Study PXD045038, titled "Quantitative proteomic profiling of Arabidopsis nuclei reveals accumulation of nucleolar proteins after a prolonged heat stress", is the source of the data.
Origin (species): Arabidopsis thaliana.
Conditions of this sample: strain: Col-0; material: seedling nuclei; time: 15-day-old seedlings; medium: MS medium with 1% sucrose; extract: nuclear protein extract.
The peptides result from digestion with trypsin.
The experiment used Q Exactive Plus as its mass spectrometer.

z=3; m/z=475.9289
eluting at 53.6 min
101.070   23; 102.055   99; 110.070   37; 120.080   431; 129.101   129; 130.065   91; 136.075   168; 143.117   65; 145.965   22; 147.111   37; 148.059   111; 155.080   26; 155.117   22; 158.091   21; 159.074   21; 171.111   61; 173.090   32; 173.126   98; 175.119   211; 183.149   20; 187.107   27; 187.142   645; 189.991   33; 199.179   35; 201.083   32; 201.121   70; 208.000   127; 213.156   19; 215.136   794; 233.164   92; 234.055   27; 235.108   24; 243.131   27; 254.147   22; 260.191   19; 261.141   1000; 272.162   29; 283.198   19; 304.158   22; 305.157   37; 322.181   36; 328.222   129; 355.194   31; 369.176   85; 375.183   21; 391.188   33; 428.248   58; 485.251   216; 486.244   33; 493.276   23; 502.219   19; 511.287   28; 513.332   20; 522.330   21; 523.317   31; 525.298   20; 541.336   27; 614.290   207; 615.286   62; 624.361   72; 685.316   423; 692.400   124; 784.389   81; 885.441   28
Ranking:
1. VGLTGLTVAEYFR (99%)
Modifications: none
Elemental formula: C66H104N16O19
Monoisotopic mass: 1424.7664 Da
Error: -1.0 ppm
Intensity explained: 28%
Backbone bonds with an ion: 6 of 12
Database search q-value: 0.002
Neutral mass: 1424.765 Da
Order taken from the database: V1-G5, V8-A9, Y11-F12
Ion assignments: 175.119 -> y1; 485.251 -> y3; 243.131 -> y3²⁺; 614.290 -> y4; 784.389 -> y6; 885.441 -> y7; 428.248 -> b5; 541.336 -> b6; 158.091 -> y1-NH3; 305.157 -> y2-NH3; 523.317 -> b6-H2O; 624.361 -> b7-H2O; 129.101 -> a2; 254.147 -> int. GLT-H2O; 272.162 -> int. GLT; 102.055 -> E immonium; 120.080 -> F immonium; 136.075 -> Y immonium